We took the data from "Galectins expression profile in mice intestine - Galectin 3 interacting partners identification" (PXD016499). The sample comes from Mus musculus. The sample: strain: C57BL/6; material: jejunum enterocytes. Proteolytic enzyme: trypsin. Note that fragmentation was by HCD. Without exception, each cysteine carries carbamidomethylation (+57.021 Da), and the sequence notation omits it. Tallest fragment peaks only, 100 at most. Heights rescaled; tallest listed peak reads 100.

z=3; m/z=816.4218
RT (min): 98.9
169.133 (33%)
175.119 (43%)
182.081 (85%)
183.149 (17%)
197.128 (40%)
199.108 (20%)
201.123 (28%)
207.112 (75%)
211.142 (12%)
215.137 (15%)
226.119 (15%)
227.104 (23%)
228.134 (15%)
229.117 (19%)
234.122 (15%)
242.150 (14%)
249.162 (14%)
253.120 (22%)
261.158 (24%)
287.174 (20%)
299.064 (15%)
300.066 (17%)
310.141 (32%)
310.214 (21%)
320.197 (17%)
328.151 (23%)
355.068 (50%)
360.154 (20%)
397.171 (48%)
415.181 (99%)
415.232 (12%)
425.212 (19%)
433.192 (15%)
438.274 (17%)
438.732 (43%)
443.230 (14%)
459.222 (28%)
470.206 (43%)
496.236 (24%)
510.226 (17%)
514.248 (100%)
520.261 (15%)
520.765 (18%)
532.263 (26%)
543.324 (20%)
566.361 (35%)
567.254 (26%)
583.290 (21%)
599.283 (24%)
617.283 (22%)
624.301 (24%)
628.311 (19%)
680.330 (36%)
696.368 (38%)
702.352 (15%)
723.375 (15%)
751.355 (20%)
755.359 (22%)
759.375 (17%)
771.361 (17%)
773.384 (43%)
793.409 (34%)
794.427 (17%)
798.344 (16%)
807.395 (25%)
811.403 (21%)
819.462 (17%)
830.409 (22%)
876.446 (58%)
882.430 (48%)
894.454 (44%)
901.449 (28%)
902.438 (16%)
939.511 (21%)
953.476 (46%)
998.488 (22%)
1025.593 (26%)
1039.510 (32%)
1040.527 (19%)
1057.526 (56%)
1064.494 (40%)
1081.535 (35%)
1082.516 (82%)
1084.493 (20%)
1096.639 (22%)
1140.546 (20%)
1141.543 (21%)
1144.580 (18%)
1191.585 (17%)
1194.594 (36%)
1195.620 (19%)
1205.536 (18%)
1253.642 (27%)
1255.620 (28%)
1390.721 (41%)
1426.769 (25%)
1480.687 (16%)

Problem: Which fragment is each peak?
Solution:
470.206  y3 +CYK
583.290  y4 +L
696.368  y5 +I
811.403  y6 +D
882.430  y7 +A
953.476  y8 +A
1081.535  y9 +Q
1194.594  y10 +L
1390.721  y12 +PV
510.226  b5
567.254  b6 +G
680.330  b7 +L
793.409  b8 +L
894.454  b9 +T
1057.526  b10 +Y
1253.642  b12 +PV
876.446  b17++
1064.494  y9-NH3
532.263  y9-H2O++
438.732  b9-H2O++
1039.510  b10-H2O
520.261  b10-H2O++
520.765  b10-H2O++ M+1

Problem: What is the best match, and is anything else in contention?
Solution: HDGTVGLLTYPVLQAADILCYK [90%]

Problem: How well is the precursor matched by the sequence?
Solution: The m/z calculates to 816.4262, so the error is -5.3 ppm.

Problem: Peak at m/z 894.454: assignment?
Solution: The peak at m/z 894.454 is the ion b9, which here means the first 9 residues (HDGTVGLLT), charge 1+.